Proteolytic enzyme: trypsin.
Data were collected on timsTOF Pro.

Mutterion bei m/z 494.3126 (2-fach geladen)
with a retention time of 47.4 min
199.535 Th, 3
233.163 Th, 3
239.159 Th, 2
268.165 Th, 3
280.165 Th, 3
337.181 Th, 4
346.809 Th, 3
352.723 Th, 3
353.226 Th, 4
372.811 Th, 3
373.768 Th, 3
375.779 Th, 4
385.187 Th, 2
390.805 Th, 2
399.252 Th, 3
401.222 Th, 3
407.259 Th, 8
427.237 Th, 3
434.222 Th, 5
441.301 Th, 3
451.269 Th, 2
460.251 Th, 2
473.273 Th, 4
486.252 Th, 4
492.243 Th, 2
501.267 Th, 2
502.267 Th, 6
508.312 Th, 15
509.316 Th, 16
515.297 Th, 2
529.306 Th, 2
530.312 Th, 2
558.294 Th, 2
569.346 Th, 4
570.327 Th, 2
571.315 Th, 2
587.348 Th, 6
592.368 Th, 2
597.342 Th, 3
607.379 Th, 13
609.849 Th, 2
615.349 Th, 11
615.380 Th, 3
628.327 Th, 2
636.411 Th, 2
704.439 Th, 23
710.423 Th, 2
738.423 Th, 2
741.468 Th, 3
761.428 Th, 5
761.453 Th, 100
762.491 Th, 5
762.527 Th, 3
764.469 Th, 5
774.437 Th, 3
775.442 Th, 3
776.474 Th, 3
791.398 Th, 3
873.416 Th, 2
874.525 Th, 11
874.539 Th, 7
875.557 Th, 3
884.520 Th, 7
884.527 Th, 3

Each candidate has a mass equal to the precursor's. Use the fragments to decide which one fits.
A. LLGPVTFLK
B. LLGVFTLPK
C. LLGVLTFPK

The answer is A, LLGPVTFLK.

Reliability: almost certain
Explained peaks:
268.165 → int. LGP
352.723 → y6++
407.259 → y3
508.312 → y4
607.379 → y5
704.439 → y6
710.423 → b7-H2O
761.453 → y7
874.539 → y8